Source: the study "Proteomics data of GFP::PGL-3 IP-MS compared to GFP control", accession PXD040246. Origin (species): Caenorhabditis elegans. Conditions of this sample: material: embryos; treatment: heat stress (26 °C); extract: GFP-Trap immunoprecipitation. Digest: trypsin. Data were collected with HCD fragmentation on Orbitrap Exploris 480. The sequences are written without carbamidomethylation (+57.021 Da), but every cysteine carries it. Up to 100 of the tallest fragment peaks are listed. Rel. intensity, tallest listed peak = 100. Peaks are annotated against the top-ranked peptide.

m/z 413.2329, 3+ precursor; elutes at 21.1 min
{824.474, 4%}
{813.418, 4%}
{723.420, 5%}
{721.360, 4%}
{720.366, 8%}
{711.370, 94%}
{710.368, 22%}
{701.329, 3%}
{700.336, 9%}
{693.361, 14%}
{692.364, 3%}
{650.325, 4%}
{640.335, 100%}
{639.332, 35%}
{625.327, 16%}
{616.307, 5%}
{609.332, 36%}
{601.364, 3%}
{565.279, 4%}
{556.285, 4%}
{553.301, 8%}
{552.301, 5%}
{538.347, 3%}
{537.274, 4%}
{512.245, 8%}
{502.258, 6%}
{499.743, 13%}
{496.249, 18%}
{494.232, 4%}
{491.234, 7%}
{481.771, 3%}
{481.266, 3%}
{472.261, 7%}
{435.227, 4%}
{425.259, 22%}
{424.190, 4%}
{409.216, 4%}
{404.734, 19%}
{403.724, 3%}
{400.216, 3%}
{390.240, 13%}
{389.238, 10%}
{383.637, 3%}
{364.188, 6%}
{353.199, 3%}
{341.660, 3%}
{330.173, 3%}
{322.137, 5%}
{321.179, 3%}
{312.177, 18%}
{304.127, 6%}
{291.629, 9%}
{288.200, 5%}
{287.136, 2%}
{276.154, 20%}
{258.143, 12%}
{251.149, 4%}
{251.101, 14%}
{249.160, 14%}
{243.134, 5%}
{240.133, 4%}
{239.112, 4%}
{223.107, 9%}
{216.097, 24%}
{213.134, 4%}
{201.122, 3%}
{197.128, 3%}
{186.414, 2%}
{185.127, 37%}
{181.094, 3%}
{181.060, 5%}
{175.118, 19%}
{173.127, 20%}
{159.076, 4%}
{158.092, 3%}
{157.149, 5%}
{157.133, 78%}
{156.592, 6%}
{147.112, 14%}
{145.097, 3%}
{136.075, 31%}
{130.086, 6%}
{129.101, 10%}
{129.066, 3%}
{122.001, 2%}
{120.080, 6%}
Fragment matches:
  175.118 y1
  312.177 y2
  156.592 y2++
  425.259 y3
  213.134 y3++
  538.347 y4
  723.420 y6
  824.474 y7
  481.266 y8++
  321.179 y8+++
  700.336 b6
  813.418 b7
  158.092 y1-NH3
  472.261 y8-H2O++
  249.160 a2
  136.075 immonium Y
  481.771 y8++ iso1
Top hit: YLHTANILHR
Probability: 99%
Modifications: none | Molecular formula: C56H88N18O14 | Precursor error: +3.3 ppm | Backbone bonds with an ion: 7 of 9 | From protein: Serine/threonine kinase NLK (lit-1, Q9U9Y8) | Observed mass: 1236.677 Da